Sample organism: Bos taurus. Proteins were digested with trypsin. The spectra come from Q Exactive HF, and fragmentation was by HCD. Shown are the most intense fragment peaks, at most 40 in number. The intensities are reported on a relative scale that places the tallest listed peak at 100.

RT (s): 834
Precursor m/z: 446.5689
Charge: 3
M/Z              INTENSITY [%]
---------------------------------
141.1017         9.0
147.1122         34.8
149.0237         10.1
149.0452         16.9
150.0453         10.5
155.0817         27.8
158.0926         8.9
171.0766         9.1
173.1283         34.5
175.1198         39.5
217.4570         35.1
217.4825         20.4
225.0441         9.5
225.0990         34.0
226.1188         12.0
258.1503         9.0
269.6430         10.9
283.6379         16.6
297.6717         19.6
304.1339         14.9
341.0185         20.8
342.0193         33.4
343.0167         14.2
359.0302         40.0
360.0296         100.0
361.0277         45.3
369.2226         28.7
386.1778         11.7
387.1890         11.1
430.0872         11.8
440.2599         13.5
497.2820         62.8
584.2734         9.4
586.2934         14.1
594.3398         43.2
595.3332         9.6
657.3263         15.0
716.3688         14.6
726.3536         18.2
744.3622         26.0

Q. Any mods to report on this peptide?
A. Negative.

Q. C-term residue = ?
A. Arginine, symbol R.

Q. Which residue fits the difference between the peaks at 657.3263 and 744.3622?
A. A residue mass of 87.0320, that of serine (S), matches the observed gap of 87.0359.

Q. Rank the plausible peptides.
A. TVGRGDASPGAPPR
Match confidence: high

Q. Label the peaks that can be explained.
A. 175.1198 y1; 369.2226 y3; 440.2599 y4; 497.2820 y5; 594.3398 y6; 297.6717 y6^2; 586.2934 b6; 657.3263 b7; 744.3622 b8; 158.0926 y1-NH3; 726.3536 b8-H2O; 173.1283 a2; 716.3688 a8; 226.1188 internal PGA; 386.1778 internal GRGD

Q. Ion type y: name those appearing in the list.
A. y1, y3, y4, y5 and y6.

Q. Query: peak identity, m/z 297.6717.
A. Peak m/z 297.6717 -> y6^2: the last 6 residues (PGAPPR), charge 2+.

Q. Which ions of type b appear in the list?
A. b6, b7 and b8.

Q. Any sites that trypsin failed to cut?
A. The missed-cleavage count is 1, with no cut after R4.